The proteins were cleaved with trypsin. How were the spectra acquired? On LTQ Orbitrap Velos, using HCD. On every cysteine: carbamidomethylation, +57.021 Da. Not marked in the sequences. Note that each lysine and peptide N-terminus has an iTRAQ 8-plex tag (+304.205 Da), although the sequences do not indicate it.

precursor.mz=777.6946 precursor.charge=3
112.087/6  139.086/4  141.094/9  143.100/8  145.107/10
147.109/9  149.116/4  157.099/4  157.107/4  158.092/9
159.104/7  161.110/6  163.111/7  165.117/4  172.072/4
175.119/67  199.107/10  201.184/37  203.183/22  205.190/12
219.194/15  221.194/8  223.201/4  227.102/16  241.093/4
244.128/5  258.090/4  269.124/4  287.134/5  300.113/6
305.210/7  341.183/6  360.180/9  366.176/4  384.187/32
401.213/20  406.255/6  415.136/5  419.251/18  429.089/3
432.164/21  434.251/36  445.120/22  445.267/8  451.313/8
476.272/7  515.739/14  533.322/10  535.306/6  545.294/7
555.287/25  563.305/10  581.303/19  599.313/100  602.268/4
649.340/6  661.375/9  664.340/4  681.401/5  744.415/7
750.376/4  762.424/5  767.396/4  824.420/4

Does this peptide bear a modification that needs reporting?
None to report.

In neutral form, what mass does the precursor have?
(m/z − 1.00728) × 3 = 2330.062 Da.

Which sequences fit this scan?
NGSFGGTFNDCRDPTPER [0.99]

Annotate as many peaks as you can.
112.087 (immonium R-NH3) | 157.107 (y1-H2O) | 158.092 (y1-NH3) | 175.119 (y1) | 199.107 (internal PT) | 227.102 (internal PE) | 287.134 (y2-NH3) | 305.210 (intact tag) | 384.187 (y3-NH3) | 401.213 (y3) | 419.251 (b1) | 432.164 (internal DCR) | 476.272 (b2) | 515.739 (y8^2) | 535.306 (a3) | 545.294 (b3-H2O) | 563.305 (b3) | 581.303 (y5-H2O) | 599.313 (y5) | 750.376 (b5-NH3) | 767.396 (b5) | 824.420 (b6)

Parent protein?
A-kinase anchor protein 8 (Akap8, Q63014, Rattus norvegicus), residues 163 to 180.

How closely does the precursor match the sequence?
The m/z should be 777.6957 in theory, so the error is -1.4 ppm.

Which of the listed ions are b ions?
b1, b2, b3, b5 and b6.

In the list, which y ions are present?
y1, y3, y5 and y8.